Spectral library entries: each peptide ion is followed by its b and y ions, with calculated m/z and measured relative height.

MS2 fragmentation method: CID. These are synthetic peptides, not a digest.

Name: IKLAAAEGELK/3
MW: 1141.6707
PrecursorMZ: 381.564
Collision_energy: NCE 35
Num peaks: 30
147.113 11 y1
195.123 1 y3^2+
213.657 1 b4^2+
223.634 3 y4^2+
242.186 11 b2
249.176 11 b5^2+
260.197 29 y2
284.694 33 b6^2+
288.155 8 y5^2+
323.674 39 y6^2+
349.216 61 b7^2+
355.270 1 b3
359.193 8 y7^2+
389.239 2 y3
394.711 2 y8^2+
426.307 8 b4
442.248 16 b9^2+
446.261 100 y4
451.253 19 y9^2+
497.345 32 b5
515.301 50 y10^2+
568.382 27 b6
575.304 58 y5
646.341 12 y6
697.424 2 b7
717.378 3 y7
754.446 1 b8
788.415 1 y8
883.488 1 b9
901.499 1 y9

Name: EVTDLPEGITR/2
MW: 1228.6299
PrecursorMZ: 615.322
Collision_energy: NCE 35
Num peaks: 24
175.119 1 y1
229.118 3 b2
276.167 11 y2
288.161 1 y5^2+
330.166 3 b3
336.687 1 y6^2+
389.251 1 y3
393.229 2 y7^2+
445.193 3 b4
446.272 5 y4
450.743 1 y8^2+
501.267 5 y9^2+
550.801 1 y10^2+
558.277 20 b5
575.315 2 y5
655.330 1 b6
672.367 100 y6
784.372 1 b7
785.452 8 y7
841.394 1 b8
900.479 6 y8
954.478 3 b9
1001.526 13 y9
1055.526 1 b10

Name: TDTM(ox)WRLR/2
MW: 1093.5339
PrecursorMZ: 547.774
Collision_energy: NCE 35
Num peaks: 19
175.119 4 y1
217.082 2 b2
288.203 4 y2
315.695 1 y4^2+
318.130 1 b3
389.213 1 y5^2+
404.176 1 b6^2+
439.737 100 y6^2+
444.304 2 y3
460.718 1 b7^2+
465.165 1 b4
497.250 2 y7^2+
630.383 1 y4
651.244 1 b5
777.419 1 y5
807.345 2 b6
878.466 1 y6
920.429 4 b7
993.493 1 y7

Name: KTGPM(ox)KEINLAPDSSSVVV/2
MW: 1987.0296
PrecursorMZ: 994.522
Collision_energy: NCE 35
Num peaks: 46
287.171 1 b3
316.223 1 y3
384.224 1 b4
403.255 1 y4
490.287 1 y5
508.266 1 b9^2+
531.260 1 b5
564.808 1 b10^2+
577.319 2 y6
600.326 2 b11^2+
648.853 1 b12^2+
659.354 2 b6
692.346 1 y7
706.366 5 b13^2+
729.396 1 y14^2+
749.882 2 b14^2+
788.397 5 b7
789.399 45 y8
793.398 5 b15^2+
836.914 9 b16^2+
851.440 3 y16^2+
860.436 26 y9
879.951 4 y17^2+
886.448 76 b17^2+
901.481 12 b8
930.475 5 y18^2+
935.983 100 b18^2+
973.520 2 y10
1015.524 7 b9
1087.563 4 y11
1128.608 38 b10
1199.645 85 b11
1200.647 35 y12
1296.698 2 b12
1329.690 1 y13
1411.725 14 b13
1457.785 1 y14
1498.757 1 b14
1585.789 1 b15
1604.820 1 y15
1672.821 1 b16
1701.873 1 y16
1758.894 1 y17
1771.890 1 b17
1859.942 1 y18
1870.958 1 b18

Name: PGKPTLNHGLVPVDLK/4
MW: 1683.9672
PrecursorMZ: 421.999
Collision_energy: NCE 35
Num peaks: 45
147.113 3 y1
155.081 1 b2
188.116 1 y3^2+
241.142 1 b5^2+
260.197 61 y2
283.176 7 b3
286.176 39 y5^2+
297.684 1 b6^2+
301.500 10 b9^3+
326.531 1 y9^3+
335.710 8 y6^2+
339.194 47 b10^3+
354.706 1 b7^2+
372.217 75 b11^3+
375.224 4 y3
380.229 1 b4
402.240 2 y11^3+
404.568 10 b12^3+
435.922 1 y12^3+
437.591 2 b13^3+
451.746 20 b9^2+
468.273 1 y13^3+
474.292 5 y4
475.933 87 b14^3+
481.277 1 b5
489.293 1 y9^2+
508.288 80 b10^2+
510.972 2 y14^3+
513.628 1 b15^3+
546.314 1 y10^2+
557.822 86 b11^2+
571.345 100 y5
594.361 1 b6
602.856 1 y11^2+
606.348 1 b12^2+
653.380 1 y12^2+
655.883 6 b13^2+
670.413 7 y6
708.404 1 b7
713.396 5 b14^2+
783.497 1 y7
902.484 1 b9
977.578 1 y9
1015.568 1 b10
1114.637 1 b11

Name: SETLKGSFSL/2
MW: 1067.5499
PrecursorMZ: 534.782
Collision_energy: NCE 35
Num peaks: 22
217.082 37 b2
219.134 20 y2
318.130 13 b3
352.185 1 b7^2+
366.202 9 y3
376.221 1 y7^2+
425.719 1 b8^2+
426.745 11 y8^2+
431.214 17 b4
453.234 1 y4
469.235 31 b9^2+
491.266 3 y9^2+
510.256 22 y5
559.309 12 b5
616.330 2 b6
638.351 32 y6
703.362 15 b7
751.435 23 y7
850.430 34 b8
852.483 100 y8
937.463 34 b9
981.525 1 y9

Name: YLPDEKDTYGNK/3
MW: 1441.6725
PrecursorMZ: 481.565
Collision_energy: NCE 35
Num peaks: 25
147.113 1 y1
241.124 1 y4^2+
261.156 1 y2
277.155 100 b2
291.648 1 y5^2+
318.177 2 y3
349.161 1 y6^2+
374.207 1 b3
413.209 1 y7^2+
431.203 1 b7^2+
481.241 1 y4
481.727 1 b8^2+
489.234 1 b4
535.243 3 y9^2+
563.259 1 b9^2+
582.288 2 y5
618.277 1 b5
640.312 7 y11^2+
648.791 1 b11^2+
697.315 3 y6
746.372 1 b6
825.410 1 y7
861.399 1 b7
954.453 2 y8
962.447 1 b8

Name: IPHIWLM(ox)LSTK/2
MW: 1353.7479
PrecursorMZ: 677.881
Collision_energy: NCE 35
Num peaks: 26
211.144 1 b2
248.160 1 y2
298.160 1 y5^2+
324.187 1 b5^2+
335.193 1 y3
348.203 3 b3
354.702 1 y6^2+
448.277 1 y4
454.247 1 b7^2+
461.287 3 b4
504.283 1 y8^2+
572.813 100 y9^2+
595.312 3 y5
604.828 1 b10^2+
621.339 16 y10^2+
647.366 4 b5
708.396 3 y6
760.450 1 b6
894.475 17 y7
907.486 1 b7
1007.559 7 y8
1020.570 1 b8
1107.602 1 b9
1144.618 4 y9
1208.650 1 b10
1241.671 1 y10

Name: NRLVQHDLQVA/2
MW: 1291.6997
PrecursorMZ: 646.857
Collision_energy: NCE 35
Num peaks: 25
189.123 1 y2
271.151 1 b2
306.185 1 b5^2+
317.182 1 y3
384.235 1 b3
405.709 1 y7^2+
430.266 1 y4
432.228 9 b7^2+
455.243 1 y8^2+
483.304 8 b4
488.770 8 b8^2+
511.785 1 y9^2+
545.293 1 y5
552.799 100 b9^2+
589.836 1 y10^2+
602.333 81 b10^2+
611.362 11 b5
682.352 5 y6
748.421 6 b6
810.410 1 y7
863.448 8 b7
909.479 1 y8
976.532 8 b8
1022.563 1 y9
1104.591 1 b9

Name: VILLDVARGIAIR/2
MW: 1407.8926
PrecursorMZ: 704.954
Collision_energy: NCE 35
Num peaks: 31
213.160 6 b2
288.203 2 y2
326.244 8 b3
343.227 2 y6^2+
359.240 7 y3
378.746 2 y7^2+
428.280 100 y8^2+
439.328 1 b4
469.295 2 b9^2+
472.324 3 y4
485.793 7 y9^2+
529.346 21 y5
542.335 2 y10^2+
554.355 5 b5
561.356 2 b11^2+
598.877 9 y11^2+
653.423 7 b6
655.419 5 y12^2+
685.447 3 y6
724.460 19 b7
756.484 3 y7
855.552 4 y8
880.561 12 b8
937.583 8 b9
970.579 4 y9
1050.667 15 b10
1083.663 2 y10
1121.704 16 b11
1196.747 1 y11
1234.788 38 b12
1309.831 1 y12